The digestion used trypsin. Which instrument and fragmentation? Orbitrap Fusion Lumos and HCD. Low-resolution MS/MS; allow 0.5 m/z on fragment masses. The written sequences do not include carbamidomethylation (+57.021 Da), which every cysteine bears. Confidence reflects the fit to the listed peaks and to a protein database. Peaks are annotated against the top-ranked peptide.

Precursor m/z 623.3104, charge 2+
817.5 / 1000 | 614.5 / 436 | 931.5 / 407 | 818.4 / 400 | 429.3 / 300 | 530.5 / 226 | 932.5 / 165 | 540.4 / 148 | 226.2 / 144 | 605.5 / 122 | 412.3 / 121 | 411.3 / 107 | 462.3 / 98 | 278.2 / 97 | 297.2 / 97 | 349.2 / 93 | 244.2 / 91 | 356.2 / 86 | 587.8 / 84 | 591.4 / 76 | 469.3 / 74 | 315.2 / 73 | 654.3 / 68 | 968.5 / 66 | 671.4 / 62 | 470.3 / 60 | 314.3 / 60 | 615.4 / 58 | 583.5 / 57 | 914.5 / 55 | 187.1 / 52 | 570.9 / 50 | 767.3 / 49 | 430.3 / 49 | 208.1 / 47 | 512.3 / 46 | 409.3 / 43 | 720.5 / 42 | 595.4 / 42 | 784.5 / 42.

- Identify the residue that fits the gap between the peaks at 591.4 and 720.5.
  Difference 129.1, in line with glutamate (E) (residue mass 129.0).

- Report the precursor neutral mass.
  M = (m/z − 1.00728) × 2 = 1244.606 Da.

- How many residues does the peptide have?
  11 residues in total.

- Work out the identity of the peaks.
  y(2) +MK at 278.2; y(3) +A at 349.2; y(4) +L at 462.3; y(5) +E at 591.4; y(6) +E at 720.5; y(7) +P at 817.5; y(7)^2 at 409.3; y(8) +N at 931.5; y(9)^2 +K at 530.5; y(10)^2 +D at 587.8; b(2) +AD at 187.1; b(3) +K at 315.2; b(4) +N at 429.3; b(7) +PEE at 784.5; b(9) +LA at 968.5; y(8)-NH3 at 914.5; b(3)-H2O at 297.2; b(4)-H2O at 411.3; b(4)-NH3 at 412.3; b(7)-NH3 at 767.3; precursor-H2O^2 at 614.5; b(4)+i at 430.3; y(7)+i at 818.4; y(8)+i at 932.5

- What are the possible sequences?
  ADKNPEELAMK
Confidence: 0.99

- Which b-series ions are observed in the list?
  b2, b3, b4, b7 and b9.

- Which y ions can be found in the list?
  y2, y3, y4, y5, y6, y7, y8, y9 and y10.